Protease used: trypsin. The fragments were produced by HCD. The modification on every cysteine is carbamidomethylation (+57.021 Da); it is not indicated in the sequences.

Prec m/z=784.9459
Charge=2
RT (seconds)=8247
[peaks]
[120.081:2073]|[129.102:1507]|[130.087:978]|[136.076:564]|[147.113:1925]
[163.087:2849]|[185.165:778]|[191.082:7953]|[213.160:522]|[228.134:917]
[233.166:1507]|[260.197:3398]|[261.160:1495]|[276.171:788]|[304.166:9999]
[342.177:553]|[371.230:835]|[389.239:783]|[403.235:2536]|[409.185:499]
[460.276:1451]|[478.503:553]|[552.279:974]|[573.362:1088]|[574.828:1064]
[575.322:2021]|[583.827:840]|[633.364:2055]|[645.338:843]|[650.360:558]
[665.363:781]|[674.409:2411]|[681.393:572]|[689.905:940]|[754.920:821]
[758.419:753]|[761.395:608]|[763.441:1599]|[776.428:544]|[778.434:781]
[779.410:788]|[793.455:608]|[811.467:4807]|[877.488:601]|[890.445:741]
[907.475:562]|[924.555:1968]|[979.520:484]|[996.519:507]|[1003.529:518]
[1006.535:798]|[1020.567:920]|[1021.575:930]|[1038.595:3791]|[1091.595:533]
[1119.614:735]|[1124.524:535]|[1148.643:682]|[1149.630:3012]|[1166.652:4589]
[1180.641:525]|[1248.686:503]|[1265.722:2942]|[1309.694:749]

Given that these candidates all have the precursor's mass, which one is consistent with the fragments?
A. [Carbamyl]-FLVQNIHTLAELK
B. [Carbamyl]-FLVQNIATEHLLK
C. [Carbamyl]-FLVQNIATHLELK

A, peptide [Carbamyl]-FLVQNIHTLAELK.

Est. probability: 0.99
What each peak is:
147.11,y1
260.20,y2
389.24,y3
460.28,y4
573.36,y5
674.41,y6
811.47,y7
924.56,y8
1038.60,y9
1166.65,y10
583.83,y10^2+
1265.72,y11
633.36,y11^2+
689.91,y12^2+
191.08,b1
304.17,b2
403.24,b3
645.34,b5
758.42,b6
996.52,b8
1180.64,b10
1309.69,b11
129.10,y1-18
130.09,y1-17
371.23,y3-18
793.46,y7-18
1021.58,y9-17
1148.64,y10-18
1149.63,y10-17
574.83,y10-18^2+
575.32,y10-17^2+
1248.69,y11-17
681.39,y12-17^2+
1091.60,b9-18
163.09,a1
276.17,a2
776.43,prec-17^2+
185.17,internal-LV-28
213.16,internal-LV
228.13,internal-VQ
342.18,internal-VQN
120.08,Imm-F